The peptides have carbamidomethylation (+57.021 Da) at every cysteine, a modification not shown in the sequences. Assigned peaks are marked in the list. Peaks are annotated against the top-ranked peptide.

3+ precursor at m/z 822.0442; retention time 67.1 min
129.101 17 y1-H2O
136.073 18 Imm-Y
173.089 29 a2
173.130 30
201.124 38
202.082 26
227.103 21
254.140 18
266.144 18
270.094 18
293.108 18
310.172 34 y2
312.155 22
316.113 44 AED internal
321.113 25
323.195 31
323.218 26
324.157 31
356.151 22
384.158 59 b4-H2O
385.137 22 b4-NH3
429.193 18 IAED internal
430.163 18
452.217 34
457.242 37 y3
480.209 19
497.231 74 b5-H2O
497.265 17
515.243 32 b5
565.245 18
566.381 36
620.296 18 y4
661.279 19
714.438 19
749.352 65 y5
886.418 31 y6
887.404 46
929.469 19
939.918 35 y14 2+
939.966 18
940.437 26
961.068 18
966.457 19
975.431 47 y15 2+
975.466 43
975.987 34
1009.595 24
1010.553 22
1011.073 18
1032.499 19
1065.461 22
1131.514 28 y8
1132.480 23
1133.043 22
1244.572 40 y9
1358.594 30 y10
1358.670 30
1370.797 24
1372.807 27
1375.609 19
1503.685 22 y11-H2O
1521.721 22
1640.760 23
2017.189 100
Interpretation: EASNIAEDIYNLNMHEYFYK
Reliability: firm, 99%
PTMs: none; Formula: C111H158N26O36S; Precursor error: +2.2 ppm; Measured neutral mass: 2463.111 Da; Order not fixed by the main ion series: E1-I5, E7-Y10, N13-M14, Y19-K20

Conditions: Digestion of the proteins employed trypsin.